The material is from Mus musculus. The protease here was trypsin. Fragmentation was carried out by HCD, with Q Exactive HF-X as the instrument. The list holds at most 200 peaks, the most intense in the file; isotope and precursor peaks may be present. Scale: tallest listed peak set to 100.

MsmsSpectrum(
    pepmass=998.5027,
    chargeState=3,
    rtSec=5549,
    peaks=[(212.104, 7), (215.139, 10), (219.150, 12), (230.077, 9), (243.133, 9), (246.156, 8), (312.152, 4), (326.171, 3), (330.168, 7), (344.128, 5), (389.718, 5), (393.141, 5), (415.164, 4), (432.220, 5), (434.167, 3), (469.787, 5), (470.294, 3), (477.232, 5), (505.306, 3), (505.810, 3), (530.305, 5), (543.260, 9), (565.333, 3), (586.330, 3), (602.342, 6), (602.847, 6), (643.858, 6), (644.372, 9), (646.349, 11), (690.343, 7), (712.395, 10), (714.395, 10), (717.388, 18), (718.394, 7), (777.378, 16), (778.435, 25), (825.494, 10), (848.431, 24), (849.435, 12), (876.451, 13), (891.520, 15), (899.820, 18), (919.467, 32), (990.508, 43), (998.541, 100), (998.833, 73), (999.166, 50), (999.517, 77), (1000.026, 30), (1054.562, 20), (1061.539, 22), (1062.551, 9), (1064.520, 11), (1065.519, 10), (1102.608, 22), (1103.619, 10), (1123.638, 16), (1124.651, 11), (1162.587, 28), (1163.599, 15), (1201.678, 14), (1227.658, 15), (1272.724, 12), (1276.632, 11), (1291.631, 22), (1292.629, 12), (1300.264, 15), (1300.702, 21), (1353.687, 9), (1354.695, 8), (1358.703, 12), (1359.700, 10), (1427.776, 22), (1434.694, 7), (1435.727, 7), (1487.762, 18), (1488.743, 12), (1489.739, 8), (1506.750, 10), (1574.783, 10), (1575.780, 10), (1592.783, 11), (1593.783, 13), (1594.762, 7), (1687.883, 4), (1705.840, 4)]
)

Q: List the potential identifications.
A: LESLSDLERALMESKETAAAMATLGEAR, probability 0.99

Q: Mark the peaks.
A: y10 (990.508) | y9 (919.467) | y12 (1162.587) | y8 (848.431) | y13 (1291.631) | y11 (1061.539) | y7 (717.388) | b13 (1487.762) | b11 (1227.658) | y12 isotope (1163.599) | b12 (1358.703) | y13 isotope (1292.629) | y8 isotope (849.435) | y15-H2O (1488.743) | b20-H2O++ (1064.520) | y6 (646.349) | b14 (1574.783) | a2 (215.139) | b14 isotope (1575.780) | y15 (1506.750) | b12 isotope (1359.700) | y11 isotope (1062.551) | b2 (243.133) | y2 (246.156) | y15-H2O isotope (1489.739) | y7 isotope (718.394) | b3 (330.168) | y4 (432.220) | b3-H2O (312.152)